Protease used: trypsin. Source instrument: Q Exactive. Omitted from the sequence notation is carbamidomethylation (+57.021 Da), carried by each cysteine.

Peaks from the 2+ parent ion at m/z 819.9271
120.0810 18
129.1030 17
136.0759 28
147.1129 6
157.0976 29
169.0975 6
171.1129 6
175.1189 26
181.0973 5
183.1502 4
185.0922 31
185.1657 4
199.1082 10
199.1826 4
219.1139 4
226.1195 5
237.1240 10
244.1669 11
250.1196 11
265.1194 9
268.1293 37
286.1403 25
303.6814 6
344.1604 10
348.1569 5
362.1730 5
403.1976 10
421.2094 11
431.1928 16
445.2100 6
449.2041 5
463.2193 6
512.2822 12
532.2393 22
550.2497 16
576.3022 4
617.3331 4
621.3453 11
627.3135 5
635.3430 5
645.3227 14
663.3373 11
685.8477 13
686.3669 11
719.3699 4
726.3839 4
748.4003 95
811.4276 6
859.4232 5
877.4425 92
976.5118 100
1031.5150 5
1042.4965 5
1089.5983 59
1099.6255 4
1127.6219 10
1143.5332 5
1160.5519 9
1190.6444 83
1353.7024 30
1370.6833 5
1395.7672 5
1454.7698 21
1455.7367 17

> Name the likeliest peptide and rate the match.
SPTYTLVEPYALER, 0.99

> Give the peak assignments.
976.5118 [y8], 748.4003 [y6], 877.4425 [y7], 1190.6444 [y10], 1089.5983 [y9], 268.1293 [b3-H2O], 185.0922 [b2], 1353.7024 [y11], 157.0976 [a2], 136.0759 [Y immonium], 175.1189 [y1], 286.1403 [b3], 532.2393 [b5-H2O], 431.1928 [b4-H2O], 550.2497 [b5], 645.3227 [b6-H2O], 421.2094 [a4], 663.3373 [b6], 344.1604 [int PTY-H2O], 237.1240 [int TY-CO], 199.1082 [int PT], 265.1194 [int TY], 463.2193 [int PTYT], 171.1129 [int PT-CO], 449.2041 [b4], 181.0973 [int PT-H2O], 362.1730 [int PTY], 635.3430 [a6], 576.3022 [int PTYTL], 719.3699 [y12-NH3^2+]

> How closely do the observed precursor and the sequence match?
Calc. m/z 819.9223, error +5.8 ppm.

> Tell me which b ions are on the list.
b2, b3, b4, b5 and b6.

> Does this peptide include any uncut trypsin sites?
None.

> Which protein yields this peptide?
tRNA threonylcarbamoyladenosine biosynthesis protein TsaE (CO711_05130, A0ABN5CQF7, Burkholderia cepacia), residues 89 to 102 (other genes whose proteins hold it: 14).